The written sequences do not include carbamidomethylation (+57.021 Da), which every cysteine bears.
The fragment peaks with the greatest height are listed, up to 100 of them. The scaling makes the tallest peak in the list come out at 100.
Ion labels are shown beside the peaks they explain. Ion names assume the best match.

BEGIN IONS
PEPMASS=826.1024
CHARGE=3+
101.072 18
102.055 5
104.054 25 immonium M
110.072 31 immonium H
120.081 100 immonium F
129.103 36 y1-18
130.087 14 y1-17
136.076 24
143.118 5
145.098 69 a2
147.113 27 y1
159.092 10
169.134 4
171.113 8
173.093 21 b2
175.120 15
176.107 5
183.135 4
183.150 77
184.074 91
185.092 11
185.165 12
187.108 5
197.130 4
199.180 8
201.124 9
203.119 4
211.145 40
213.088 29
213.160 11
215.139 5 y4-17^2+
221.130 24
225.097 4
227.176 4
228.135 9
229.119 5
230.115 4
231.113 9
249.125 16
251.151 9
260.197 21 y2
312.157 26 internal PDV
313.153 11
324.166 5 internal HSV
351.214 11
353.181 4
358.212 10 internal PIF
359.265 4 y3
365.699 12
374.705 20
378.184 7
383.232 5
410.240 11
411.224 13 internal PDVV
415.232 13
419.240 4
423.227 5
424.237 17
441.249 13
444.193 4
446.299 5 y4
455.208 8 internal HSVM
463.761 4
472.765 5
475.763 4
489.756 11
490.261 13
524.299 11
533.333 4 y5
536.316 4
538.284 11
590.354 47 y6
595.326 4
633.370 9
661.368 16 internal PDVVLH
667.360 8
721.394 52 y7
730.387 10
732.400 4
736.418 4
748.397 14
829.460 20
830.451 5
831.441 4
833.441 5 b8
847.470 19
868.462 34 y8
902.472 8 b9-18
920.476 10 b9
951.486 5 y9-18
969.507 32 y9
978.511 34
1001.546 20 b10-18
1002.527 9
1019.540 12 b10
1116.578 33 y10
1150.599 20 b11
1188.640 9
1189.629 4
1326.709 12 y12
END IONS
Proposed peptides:
1. TAPDVVLHSVMPIFTFMGSSVLK | 99%
Calculated mass: 2475.2906 Da
Precursor error: -2.1 ppm
Share of listed intensity explained: 46%
Cleavages seen: 15 of 22
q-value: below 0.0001
Precursor neutral mass: 2475.285 Da

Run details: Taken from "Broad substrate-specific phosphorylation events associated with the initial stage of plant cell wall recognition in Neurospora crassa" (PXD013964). The sample comes from Neurospora crassa. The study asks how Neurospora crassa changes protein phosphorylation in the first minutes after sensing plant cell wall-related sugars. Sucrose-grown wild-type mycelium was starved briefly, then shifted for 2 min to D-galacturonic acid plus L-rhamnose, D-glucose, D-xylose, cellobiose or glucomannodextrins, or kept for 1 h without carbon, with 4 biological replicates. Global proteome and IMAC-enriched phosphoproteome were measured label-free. Digestion of the proteins employed trypsin. Which instrument? Q Exactive.